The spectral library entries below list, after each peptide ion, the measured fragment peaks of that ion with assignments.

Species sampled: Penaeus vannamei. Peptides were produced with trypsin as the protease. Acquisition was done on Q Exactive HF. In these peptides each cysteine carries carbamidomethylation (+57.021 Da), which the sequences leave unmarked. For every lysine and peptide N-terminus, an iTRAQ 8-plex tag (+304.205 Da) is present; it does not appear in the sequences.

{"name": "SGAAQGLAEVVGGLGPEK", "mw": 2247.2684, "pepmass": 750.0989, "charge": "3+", "peak_list": {"101.071": [113, "Imm-Q"], "102.055": [94, "Imm-E"], "110.071": 208, "136.075": 932, "141.093": 189, "143.101": 250, "143.110": 94, "145.099": 450, "145.110": 95, "147.109": 166, "163.111": 123, "166.965": 100, "175.119": 84, "199.107": 160, "201.087": 181, "201.181": 654, "203.183": 188, "219.192": 830, "221.194": 181, "227.102": 376, "253.078": 135, "305.209": 471, "339.207": [117, "y(3)^2"], "388.712": 244, "404.277": 384, "418.291": 252, "443.188": 101, "445.254": 374, "451.315": [999, "y(1)"], "452.324": 106, "480.772": 407, "514.273": 83, "519.305": 133, "531.299": 86, "532.312": 93, "538.348": 498, "545.293": 282, "552.363": 170, "564.401": 123, "565.360": 114, "590.343": 169, "594.828": 94, "651.438": 95, "677.412": [301, "y(3)"], "678.426": 100, "682.367": 371, "703.426": 217, "719.398": [118, "b(5)"], "732.463": 97, "734.433": [418, "y(4)"], "738.467": 151, "776.420": [306, "b(6)"], "816.516": 116, "845.431": 327, "885.534": 90, "889.498": [224, "b(7)"], "945.556": 160, "960.537": [109, "b(8)"], "961.557": [179, "y(7)"], "1008.488": 168, "1089.582": [327, "b(9)"], "1111.628": 120, "1136.551": 268, "1188.651": [96, "b(10)"]}}
Assignment confidence: secure

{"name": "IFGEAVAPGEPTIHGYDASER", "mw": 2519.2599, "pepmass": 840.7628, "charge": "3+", "peak_list": {"102.055": [196, "Imm-E"], "104.053": 124, "110.071": [999, "Imm-H"], "136.076": [367, "Imm-Y"], "139.087": 117, "141.093": 209, "143.099": 265, "145.100": 475, "147.110": 211, "149.117": 109, "153.102": 199, "155.081": 205, "157.097": 116, "163.111": 218, "175.119": [469, "y(1)"], "185.165": 155, "201.105": 226, "201.182": 838, "203.183": 236, "205.190": 130, "219.192": 781, "221.194": 244, "223.201": 126, "229.099": 198, "253.078": 276, "264.146": 115, "284.123": [327, "int. PGE"], "290.146": 107, "292.140": 179, "305.208": 418, "323.219": 390, "376.243": 117, "404.277": 376, "418.294": [474, "b(1)"], "446.764": 161, "451.315": 562, "462.230": [249, "y(4)"], "467.704": [221, "y(8)^2"], "520.248": 364, "530.819": 115, "535.319": 155, "548.344": 107, "565.360": [526, "b(2)"], "623.294": [216, "y(11)^2"], "633.336": 111, "664.432": 209, "677.387": 173, "698.375": 136, "750.399": 126, "751.427": [246, "b(4)"], "764.844": [139, "y(14)^2"], "765.349": [146, "y(14)^2+i"], "784.400": 131, "797.338": [360, "y(7)"], "819.029": 140, "822.465": [413, "b(5)"], "892.528": 195, "905.948": 108, "921.535": [266, "b(6)"], "934.398": [280, "y(8)"], "970.461": 143, "992.574": [367, "b(7)"], "1245.587": [208, "y(11)"], "1528.709": [140, "y(14)"]}}
Assignment confidence: secure